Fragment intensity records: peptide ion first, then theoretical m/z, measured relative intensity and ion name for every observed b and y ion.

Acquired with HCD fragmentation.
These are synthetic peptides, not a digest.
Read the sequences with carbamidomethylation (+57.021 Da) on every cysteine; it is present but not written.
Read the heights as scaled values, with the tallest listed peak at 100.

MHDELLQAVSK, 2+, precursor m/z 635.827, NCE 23
- 147.113; 7 [y(1)]
- 234.145; 29 [y(2)]
- 269.107; 86 [b(2)]
- 333.213; 4 [y(3)]
- 384.134; 11 [b(3)]
- 404.250; 7 [y(4)]
- 469.724; 7 [b(8)++]
- 513.176; 7 [b(4)]
- 519.258; 4 [b(9)++]
- 532.309; 7 [y(5)]
- 570.306; 64 [y(10)++]
- 626.260; 14 [b(5)]
- 645.393; 14 [y(6)]
- 739.344; 11 [b(6)]
- 758.477; 11 [y(7)]
- 867.403; 11 [b(7)]
- 887.520; 18 [y(8)]
- 938.440; 11 [b(8)]
- 1002.547; 100 [y(9)]
- 1037.508; 21 [b(9)]
- 1124.541; 4 [b(10)]
- 1139.605; 7 [y(10)]

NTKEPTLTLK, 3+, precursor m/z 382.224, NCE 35
- 147.113; 100 [y(1)]
- 181.126; 2 [y(3)++]
- 216.098; 7 [b(2)]
- 237.668; 2 [y(4)++]
- 260.197; 60 [y(2)]
- 336.718; 2 [y(6)++]
- 344.193; 6 [b(3)]
- 361.245; 77 [y(3)]
- 473.235; 27 [b(4)]
- 474.329; 49 [y(4)]
- 575.376; 17 [y(5)]
- 671.336; 2 [b(6)]
- 672.429; 29 [y(6)]
- 801.472; 7 [y(7)]

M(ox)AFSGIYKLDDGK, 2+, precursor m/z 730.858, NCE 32
- 147.113; 10 [y(1)]
- 204.134; 65 [y(2)]
- 219.080; 100 [b(2)]
- 319.161; 39 [y(3)]
- 366.148; 72 [b(3)]
- 419.719; 1 [y(7)++]
- 434.188; 29 [y(4)]
- 453.180; 8 [b(4)]
- 504.772; 6 [y(9)++]
- 510.202; 7 [b(5)]
- 514.268; 2 [b(9)++]
- 547.272; 43 [y(5)]
- 548.288; 23 [y(10)++]
- 621.822; 32 [y(11)++]
- 623.286; 8 [b(6)]
- 657.340; 13 [y(12)++]
- 675.367; 37 [y(6)]
- 786.349; 2 [b(7)]
- 838.430; 70 [y(7)]
- 914.444; 1 [b(8)]
- 951.515; 17 [y(8)]
- 1008.536; 55 [y(9)]
- 1027.528; 4 [b(9)]
- 1095.568; 97 [y(10)]
- 1142.555; 8 [b(10)]
- 1242.636; 55 [y(11)]
- 1257.582; 11 [b(11)]
- 1313.674; 11 [y(12)]

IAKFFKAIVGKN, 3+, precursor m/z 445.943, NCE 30
- 133.061; 67 [y(1)]
- 185.128; 86 [b(2)]
- 261.156; 26 [y(2)]
- 313.223; 16 [b(3)]
- 318.177; 84 [y(3)]
- 365.235; 13 [y(7)++]
- 403.750; 25 [b(7)++]
- 417.246; 99 [y(4)]
- 460.292; 36 [b(4)]
- 512.303; 38 [y(9)++]
- 530.330; 41 [y(5)]
- 576.350; 58 [y(10)++]
- 601.367; 44 [y(6)]
- 602.384; 21 [b(11)++]
- 607.360; 31 [b(5)]
- 611.869; 100 [y(11)++]
- 729.462; 19 [y(7)]
- 735.455; 22 [b(6)]
- 806.492; 35 [b(7)]
- 876.530; 14 [y(8)]
- 1023.599; 18 [y(9)]

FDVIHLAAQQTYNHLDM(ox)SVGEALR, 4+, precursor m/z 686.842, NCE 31
- 175.119; 14 [y(1)]
- 263.103; 18 [b(2)]
- 359.240; 15 [y(3)]
- 362.171; 5 [b(3)]
- 434.240; 4 [b(8)++]
- 488.283; 5 [y(4)]
- 545.304; 100 [y(5)]
- 612.314; 11 [b(5)]
- 622.309; 4 [y(11)++]
- 644.373; 12 [y(6)]
- 679.330; 4 [y(12)++]
- 725.398; 21 [b(6)]
- 731.405; 10 [y(7)]
- 757.371; 13 [y(20)+++]
- 760.862; 10 [y(13)++]
- 796.435; 24 [b(7)]
- 811.386; 32 [y(14)++]
- 866.431; 13 [y(23)+++]
- 867.472; 21 [b(8)]
- 875.415; 10 [y(15)++]
- 878.440; 4 [y(8)]
- 933.960; 11 [b(16)++]
- 974.963; 3 [y(17)++]
- 993.467; 11 [y(9)]
- 995.531; 10 [b(9)]
- 1007.478; 10 [b(17)++]
- 1010.481; 11 [y(18)++]
- 1050.994; 10 [b(18)++]
- 1067.023; 4 [y(19)++]
- 1106.551; 9 [y(10)]
- 1123.589; 3 [b(10)]

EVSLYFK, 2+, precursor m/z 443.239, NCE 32
- 147.113; 58 [y(1)]
- 229.118; 7 [b(2)]
- 294.181; 100 [y(2)]
- 329.184; 1 [y(5)++]
- 457.245; 99 [y(3)]
- 570.329; 22 [y(4)]
- 657.361; 87 [y(5)]
- 756.429; 4 [y(6)]

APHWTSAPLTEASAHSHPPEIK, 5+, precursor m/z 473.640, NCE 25
- 147.113; 11 [y(1)]
- 260.197; 22 [y(2)]
- 292.176; 23 [y(5)++]
- 306.156; 3 [b(3)]
- 340.661; 4 [b(6)++]
- 376.180; 5 [b(7)++]
- 391.872; 5 [y(11)+++]
- 424.706; 14 [b(8)++]
- 468.569; 19 [y(13)+++]
- 472.751; 11 [y(8)++]
- 486.292; 11 [y(4)]
- 492.235; 5 [b(4)]
- 506.263; 5 [y(14)+++]
- 508.270; 3 [y(9)++]
- 538.614; 100 [y(15)+++]
- 551.786; 21 [y(10)++]
- 583.345; 27 [y(5)]
- 587.304; 47 [y(11)++]
- 651.826; 37 [y(12)++]
- 680.315; 26 [b(6)]
- 702.349; 90 [y(13)++]
- 751.352; 34 [b(7)]
- 758.891; 19 [y(14)++]
- 807.436; 4 [y(7)]